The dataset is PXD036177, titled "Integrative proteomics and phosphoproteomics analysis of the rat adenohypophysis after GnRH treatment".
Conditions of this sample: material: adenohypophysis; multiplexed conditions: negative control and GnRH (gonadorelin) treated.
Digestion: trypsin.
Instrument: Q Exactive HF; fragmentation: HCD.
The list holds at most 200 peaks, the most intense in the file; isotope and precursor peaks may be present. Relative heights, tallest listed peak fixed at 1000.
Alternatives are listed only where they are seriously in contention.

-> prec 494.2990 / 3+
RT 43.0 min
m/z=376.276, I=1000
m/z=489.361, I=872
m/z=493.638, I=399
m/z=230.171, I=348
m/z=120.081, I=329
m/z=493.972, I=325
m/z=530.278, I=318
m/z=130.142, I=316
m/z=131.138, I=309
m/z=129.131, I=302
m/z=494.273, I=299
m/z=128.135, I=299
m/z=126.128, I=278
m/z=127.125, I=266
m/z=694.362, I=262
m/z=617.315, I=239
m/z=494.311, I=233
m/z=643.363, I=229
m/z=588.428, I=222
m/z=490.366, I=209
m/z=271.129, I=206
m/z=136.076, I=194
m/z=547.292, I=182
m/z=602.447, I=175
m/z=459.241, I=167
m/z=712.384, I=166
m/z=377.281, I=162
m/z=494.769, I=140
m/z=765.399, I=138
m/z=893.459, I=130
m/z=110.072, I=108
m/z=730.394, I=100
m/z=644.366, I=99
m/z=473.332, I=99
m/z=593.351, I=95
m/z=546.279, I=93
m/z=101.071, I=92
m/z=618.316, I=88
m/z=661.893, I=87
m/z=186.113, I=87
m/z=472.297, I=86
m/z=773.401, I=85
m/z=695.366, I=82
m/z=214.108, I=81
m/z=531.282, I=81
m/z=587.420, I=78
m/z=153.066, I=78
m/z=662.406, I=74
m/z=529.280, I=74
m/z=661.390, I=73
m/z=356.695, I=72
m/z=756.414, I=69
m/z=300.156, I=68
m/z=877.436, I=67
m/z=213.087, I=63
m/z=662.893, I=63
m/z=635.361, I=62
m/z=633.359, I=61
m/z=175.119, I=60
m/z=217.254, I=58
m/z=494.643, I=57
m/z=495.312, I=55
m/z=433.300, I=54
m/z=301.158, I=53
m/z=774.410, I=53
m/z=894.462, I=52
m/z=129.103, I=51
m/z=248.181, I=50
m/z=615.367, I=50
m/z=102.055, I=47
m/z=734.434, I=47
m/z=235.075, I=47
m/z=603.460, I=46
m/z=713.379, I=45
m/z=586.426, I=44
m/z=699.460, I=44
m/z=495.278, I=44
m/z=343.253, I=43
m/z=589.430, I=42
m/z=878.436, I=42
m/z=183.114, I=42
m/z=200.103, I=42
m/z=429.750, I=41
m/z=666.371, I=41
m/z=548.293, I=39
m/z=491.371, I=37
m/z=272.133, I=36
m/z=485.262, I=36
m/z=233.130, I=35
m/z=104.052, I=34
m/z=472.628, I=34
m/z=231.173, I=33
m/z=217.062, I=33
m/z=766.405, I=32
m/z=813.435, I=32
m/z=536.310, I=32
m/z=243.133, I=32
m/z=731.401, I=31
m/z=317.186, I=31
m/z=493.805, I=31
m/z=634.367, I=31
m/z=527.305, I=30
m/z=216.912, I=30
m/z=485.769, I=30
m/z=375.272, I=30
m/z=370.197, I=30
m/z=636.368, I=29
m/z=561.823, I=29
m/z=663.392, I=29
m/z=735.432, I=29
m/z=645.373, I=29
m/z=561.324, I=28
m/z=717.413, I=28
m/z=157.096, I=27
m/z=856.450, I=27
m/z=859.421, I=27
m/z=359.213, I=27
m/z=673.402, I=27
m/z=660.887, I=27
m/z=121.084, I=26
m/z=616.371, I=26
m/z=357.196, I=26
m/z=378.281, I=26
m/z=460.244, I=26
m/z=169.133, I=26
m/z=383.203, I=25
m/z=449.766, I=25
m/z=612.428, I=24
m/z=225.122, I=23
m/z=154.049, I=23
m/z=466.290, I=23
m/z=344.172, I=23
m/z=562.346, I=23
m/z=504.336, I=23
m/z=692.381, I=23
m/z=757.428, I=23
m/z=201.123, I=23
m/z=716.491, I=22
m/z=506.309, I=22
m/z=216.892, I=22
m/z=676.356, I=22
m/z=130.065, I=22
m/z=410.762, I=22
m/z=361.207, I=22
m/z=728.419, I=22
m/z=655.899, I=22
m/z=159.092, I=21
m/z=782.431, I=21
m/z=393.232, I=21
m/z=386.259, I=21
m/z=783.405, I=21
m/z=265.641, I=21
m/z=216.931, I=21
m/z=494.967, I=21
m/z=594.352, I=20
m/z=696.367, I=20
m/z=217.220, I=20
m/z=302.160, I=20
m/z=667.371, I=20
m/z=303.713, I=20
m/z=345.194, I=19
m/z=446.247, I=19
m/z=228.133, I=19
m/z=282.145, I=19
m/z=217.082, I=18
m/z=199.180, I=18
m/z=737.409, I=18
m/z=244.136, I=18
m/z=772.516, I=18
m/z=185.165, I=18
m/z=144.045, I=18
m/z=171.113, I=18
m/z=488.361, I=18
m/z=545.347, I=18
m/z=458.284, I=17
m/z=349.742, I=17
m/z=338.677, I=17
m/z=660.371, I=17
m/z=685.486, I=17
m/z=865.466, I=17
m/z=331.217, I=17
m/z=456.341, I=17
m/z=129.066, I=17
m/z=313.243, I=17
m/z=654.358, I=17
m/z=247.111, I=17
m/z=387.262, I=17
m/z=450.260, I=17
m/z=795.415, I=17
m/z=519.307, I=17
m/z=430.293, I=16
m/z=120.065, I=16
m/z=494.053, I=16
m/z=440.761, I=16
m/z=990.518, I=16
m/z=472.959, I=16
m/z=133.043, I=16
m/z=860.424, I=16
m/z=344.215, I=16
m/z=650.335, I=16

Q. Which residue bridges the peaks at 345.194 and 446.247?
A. gap=101.053; residue=threonine (T); residue mass=101.048

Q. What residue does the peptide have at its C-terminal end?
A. Lysine, written K.

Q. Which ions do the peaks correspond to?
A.
376.28,y1 +K(tmt)
489.36,y2 +L
588.43,y3 +V
716.49,y4 +Q
345.19,b1 +(tmt)-D
446.25,b2 +T
547.29,b3 +T
694.36,b4 +F
765.40,b5 +A
893.46,b6 +Q
699.46,y4-NH3
529.28,b3-H2O
676.36,b4-H2O
666.37,a4
737.41,a5
865.47,a6
101.07,imm Q
120.08,imm F
230.17,intact tag
126.13,reporter
127.13,reporter
128.14,reporter
129.13,reporter
130.14,reporter
131.14,reporter
121.08,imm F isotope
231.17,intact tag isotope
377.28,y1 isotope
378.28,y1 2nd isotope
490.37,y2 isotope
491.37,y2 2nd isotope
548.29,b3 isotope
589.43,y3 isotope
667.37,a4 isotope
695.37,b4 isotope
696.37,b4 2nd isotope
766.41,b5 isotope
894.46,b6 isotope

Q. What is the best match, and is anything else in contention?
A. (tmt)-DTTFAQVLK(tmt)
Estimated confidence: near certain, 99%